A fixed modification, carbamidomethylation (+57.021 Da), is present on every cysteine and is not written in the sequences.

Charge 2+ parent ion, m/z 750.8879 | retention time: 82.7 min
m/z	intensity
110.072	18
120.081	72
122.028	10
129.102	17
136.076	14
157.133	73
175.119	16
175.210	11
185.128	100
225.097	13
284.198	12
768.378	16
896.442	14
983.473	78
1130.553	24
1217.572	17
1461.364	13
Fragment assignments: [(175.119, "y1 +R"), (768.378, "y6"), (983.473, "y9 +SGA"), (1130.553, "y10 +F"), (1217.572, "y11 +S"), (185.128, "b2 +AI"), (284.198, "b3 +V"), (896.442, "b9"), (157.133, "a2"), (120.081, "immonium F"), (136.076, "immonium Y")]
Interpretation: AIVSFSGAYTESIR, probability 0.99
Modifications: none; Monoisotopic mass: 1499.7620 Da; Mass error: -0.5 ppm; Explained intensity: 84%; Backbone bonds with an ion: 7 of 13; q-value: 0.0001; Neutral mass: 1499.761 Da; Order not shown by the fragments: A1-I2, S6-A8, T10-I13

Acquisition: Experimental condition: organism: Helicobacter pylori. The proteins had been digested by trypsin.